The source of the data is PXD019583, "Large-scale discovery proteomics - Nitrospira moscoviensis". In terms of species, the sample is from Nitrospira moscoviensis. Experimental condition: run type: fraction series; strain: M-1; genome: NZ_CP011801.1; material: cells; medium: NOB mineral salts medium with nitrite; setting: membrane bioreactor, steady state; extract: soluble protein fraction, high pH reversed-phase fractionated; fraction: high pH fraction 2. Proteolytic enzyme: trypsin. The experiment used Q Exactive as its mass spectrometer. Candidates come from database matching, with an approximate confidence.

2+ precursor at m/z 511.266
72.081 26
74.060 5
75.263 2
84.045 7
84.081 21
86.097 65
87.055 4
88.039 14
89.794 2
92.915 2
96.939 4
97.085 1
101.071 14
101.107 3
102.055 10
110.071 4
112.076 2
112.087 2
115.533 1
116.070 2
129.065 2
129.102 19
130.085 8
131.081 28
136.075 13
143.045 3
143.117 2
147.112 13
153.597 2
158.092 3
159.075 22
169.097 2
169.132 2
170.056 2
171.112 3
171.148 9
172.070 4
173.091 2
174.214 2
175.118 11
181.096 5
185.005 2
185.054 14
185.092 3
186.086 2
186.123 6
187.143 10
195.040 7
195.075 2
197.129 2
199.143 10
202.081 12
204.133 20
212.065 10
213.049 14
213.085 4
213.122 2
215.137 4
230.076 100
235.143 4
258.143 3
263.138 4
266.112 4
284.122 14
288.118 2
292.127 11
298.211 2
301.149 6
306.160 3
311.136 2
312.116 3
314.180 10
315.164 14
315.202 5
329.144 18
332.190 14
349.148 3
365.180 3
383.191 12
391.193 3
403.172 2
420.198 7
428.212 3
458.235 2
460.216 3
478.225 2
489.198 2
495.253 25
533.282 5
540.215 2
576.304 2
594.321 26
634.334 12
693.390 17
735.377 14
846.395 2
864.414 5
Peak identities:
* 147.112 = y1 +K
* 204.133 = y2 +G
* 332.190 = y3 +Q
* 495.253 = y4 +Y
* 594.321 = y5 +V
* 693.390 = y6 +V
* 230.076 = b2 +DN
* 329.144 = b3 +V
* 428.212 = b4 +V
* 129.102 = y1-H2O
* 130.085 = y1-NH3
* 186.123 = y2-H2O
* 314.180 = y3-H2O
* 315.164 = y3-NH3
* 478.225 = y4-NH3
* 212.065 = b2-H2O
* 213.049 = b2-NH3
* 311.136 = b3-H2O
* 312.116 = b3-NH3
* 88.039 = a1
* 202.081 = a2
* 301.149 = a3
* 158.092 = internal QG-CO
* 171.148 = internal VV-CO
* 186.086 = internal QG
* 199.143 = internal VV
* 235.143 = internal VY-CO
* 263.138 = internal VY
* 292.127 = internal YQ
* 298.211 = internal VVV
* 349.148 = internal YQG
* 391.193 = internal VYQ
* 72.081 = V immonium
* 84.045 = Q-NH3 immonium
* 84.081 = K-NH3 immonium
* 87.055 = N immonium
* 101.071 = Q immonium
* 101.107 = K immonium
* 136.075 = Y immonium
Putative IDs: {"DNVVVYQGK": 0.99}
Modifications: none
Chemical formula: C45H72N12O15
Intensity explained: 59%
Bond coverage: 7 of 8
Species: Nitrospira moscoviensis
Residues whose order the peaks leave open: D1-N2